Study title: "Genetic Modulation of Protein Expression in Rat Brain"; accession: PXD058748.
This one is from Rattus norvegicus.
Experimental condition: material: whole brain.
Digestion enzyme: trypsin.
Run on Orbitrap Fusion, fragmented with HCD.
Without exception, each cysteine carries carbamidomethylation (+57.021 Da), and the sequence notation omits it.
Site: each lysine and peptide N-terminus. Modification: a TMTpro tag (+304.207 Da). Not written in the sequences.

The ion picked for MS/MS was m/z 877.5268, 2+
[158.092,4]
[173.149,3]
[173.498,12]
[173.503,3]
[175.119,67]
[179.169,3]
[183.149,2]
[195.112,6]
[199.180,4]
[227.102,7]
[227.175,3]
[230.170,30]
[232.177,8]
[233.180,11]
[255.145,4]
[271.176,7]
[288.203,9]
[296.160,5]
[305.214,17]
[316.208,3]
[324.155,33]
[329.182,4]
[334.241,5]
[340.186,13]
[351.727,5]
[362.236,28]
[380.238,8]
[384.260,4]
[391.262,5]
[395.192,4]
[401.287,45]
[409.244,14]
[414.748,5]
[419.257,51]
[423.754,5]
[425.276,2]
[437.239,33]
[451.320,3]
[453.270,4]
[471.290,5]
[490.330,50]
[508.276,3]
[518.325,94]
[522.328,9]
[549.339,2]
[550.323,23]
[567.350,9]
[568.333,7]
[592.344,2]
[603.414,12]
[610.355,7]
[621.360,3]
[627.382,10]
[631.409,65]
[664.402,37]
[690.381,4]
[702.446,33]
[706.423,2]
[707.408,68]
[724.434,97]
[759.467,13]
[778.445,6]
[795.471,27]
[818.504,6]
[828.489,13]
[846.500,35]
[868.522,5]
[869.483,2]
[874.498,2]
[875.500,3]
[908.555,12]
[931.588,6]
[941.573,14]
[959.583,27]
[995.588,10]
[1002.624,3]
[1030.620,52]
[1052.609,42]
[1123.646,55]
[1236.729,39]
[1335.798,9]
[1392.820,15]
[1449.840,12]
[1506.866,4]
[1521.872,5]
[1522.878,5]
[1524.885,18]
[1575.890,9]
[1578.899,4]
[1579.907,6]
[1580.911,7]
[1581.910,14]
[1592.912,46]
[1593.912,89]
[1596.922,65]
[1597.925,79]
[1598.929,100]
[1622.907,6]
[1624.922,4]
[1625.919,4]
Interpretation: GGVIAGSLAPPELIR - near certain
Mass error: -1.8 ppm; Protein match: Medium-chain acyl-CoA ligase ACSF2, mitochondrial (Acsf2, Q499N5); Position in protein: 379-393; Taxon: Rattus norvegicus; Order not shown by the fragments: P11-E12
Fragment assignments: 158.09 (y1-NH3) | 175.12 (y1) | 195.11 (internal-PP) | 199.18 (internal-LI-CO) | 227.10 (internal-PE) | 227.18 (internal-LI) | 271.18 (y2-NH3) | 288.20 (y2) | 305.21 (cleaved tag) | 324.16 (internal-PPE) | 329.18 (internal-IAGS) | 334.24 (a1) | 340.19 (internal-PEL) | 362.24 (b1) | 384.26 (y3-NH3) | 391.26 (a2) | 395.19 (internal-APPE) | 401.29 (y3) | 419.26 (b2) | 437.24 (internal-PPEL) | 453.27 (internal-PELI) | 490.33 (a3) | 518.33 (b3) | 550.32 (internal-PPELI) | 603.41 (a4) | 610.36 (y5-NH3) | 627.38 (y5) | 631.41 (b4) | 702.45 (b5) | 706.42 (y6-H2O) | 707.41 (y6-NH3) | 724.43 (y6) | 759.47 (b6) | 778.45 (y7-NH3) | 795.47 (y7) | 818.50 (a7) | 828.49 (b7-H2O) | 846.50 (b7) | 868.52 (precursor-H2O++) | 908.56 (y8) | 931.59 (a8) | 941.57 (b8-H2O) | 959.58 (b8) | 995.59 (y9) | 1002.62 (a9) | 1030.62 (b9) | 1052.61 (y10) | 1123.65 (y11) | 1236.73 (y12) | 1335.80 (y13) | 1392.82 (y14)